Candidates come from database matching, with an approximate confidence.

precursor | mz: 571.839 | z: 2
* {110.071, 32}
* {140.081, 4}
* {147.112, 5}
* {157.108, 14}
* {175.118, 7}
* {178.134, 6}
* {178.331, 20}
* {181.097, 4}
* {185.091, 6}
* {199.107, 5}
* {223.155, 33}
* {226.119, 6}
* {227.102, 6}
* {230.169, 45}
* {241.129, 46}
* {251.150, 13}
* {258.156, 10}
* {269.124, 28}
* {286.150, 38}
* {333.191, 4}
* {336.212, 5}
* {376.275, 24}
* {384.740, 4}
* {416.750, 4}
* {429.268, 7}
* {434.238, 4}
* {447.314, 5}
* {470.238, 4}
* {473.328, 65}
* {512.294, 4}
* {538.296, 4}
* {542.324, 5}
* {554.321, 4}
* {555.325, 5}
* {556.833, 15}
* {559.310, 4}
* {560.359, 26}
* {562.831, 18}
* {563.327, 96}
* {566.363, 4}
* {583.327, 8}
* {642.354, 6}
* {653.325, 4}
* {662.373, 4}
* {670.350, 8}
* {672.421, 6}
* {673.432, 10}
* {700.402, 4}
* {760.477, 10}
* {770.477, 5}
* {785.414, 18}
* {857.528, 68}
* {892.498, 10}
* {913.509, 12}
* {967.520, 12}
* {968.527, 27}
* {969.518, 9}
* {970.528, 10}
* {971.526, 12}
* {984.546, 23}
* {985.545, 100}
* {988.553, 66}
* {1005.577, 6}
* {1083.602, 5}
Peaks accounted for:
- 230.169: tag ion
- 258.156: a_2
- 269.124: b_2-NH3
- 286.150: b_2
- 376.275: y_1
- 429.268: y_6(2+)
- 470.238: b_4
- 473.328: y_2
- 560.359: y_3
- 562.831: precursor-H2O(2+)
- 563.327: precursor-NH3(2+)
- 642.354: a_6
- 653.325: b_6-NH3
- 670.350: b_6
- 760.477: y_5
- 857.528: y_6
Possible identities:
- REPSLSPK[TMT6plex] [very high, 99%]
Monoisotopic mass: 1141.6658 Da; Share of listed intensity explained: 42%; Backbone bonds with an ion: 6 of 7; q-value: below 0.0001; Protein match: Complement decay-accelerating factor (CD55, P08174); Position in protein: 135-142; Measured neutral mass: 1141.663 Da; Order not fixed by the main ion series: R1-E2

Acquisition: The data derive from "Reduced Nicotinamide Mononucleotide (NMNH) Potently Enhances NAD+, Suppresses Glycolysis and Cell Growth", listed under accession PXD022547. Species sampled: Homo sapiens. Sample details: material: cultured cells. Digest: trypsin. The fragmentation method was HCD, and the measurements were made on Orbitrap Fusion Lumos.